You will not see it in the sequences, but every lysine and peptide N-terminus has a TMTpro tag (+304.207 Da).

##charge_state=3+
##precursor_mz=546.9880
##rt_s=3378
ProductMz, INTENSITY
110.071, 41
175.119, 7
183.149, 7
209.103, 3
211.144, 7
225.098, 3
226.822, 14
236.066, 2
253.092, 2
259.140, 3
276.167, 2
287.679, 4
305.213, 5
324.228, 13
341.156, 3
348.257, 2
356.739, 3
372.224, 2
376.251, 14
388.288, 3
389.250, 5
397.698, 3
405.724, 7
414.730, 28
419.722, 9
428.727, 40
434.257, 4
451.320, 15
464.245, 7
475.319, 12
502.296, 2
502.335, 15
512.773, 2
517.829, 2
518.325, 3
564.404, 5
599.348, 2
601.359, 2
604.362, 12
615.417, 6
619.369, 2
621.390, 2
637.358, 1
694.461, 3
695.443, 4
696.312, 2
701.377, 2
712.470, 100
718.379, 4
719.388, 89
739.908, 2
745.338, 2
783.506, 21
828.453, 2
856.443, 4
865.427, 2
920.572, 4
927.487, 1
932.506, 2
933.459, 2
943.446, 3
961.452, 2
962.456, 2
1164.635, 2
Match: AVEDHAPILITR
Estimated confidence: 99%
Modifications: only the fixed ones | Formula: C67[13C]7H124N18[15N]2O21 | Precursor mass error: -0.2 ppm | Share of listed intensity explained: 78% | Bonds covered: 11 of 11 | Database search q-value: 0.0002 | Residues whose order the peaks leave open: none
Assignments:
mz,ion
175.119,y1 +R
276.167,y2 +T
389.250,y3 +I
502.335,y4 +L
615.417,y5 +I
712.470,y6 +P
356.739,y6^2
783.506,y7 +A
920.572,y8 +H
1164.635,y10 +ED
376.251,b1 +A
475.319,b2 +V
604.362,b3 +E
719.388,b4 +D
856.443,b5 +H
428.727,b5^2
927.487,b6 +A
464.245,b6^2
512.773,b7^2 +P
259.140,y2-17
372.224,y3-17
694.461,y6-18
695.443,y6-17
701.377,b4-18
419.722,b5-18^2
348.257,a1
828.453,a5
183.149,internal-PI-28
209.103,internal-HA
211.144,internal-PI
225.098,internal-DH-28
253.092,internal-DH
324.228,internal-PIL
110.071,immonium H
305.213,cleaved tag

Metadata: Protease for the digest: trypsin. Spectra from Orbitrap Fusion Lumos.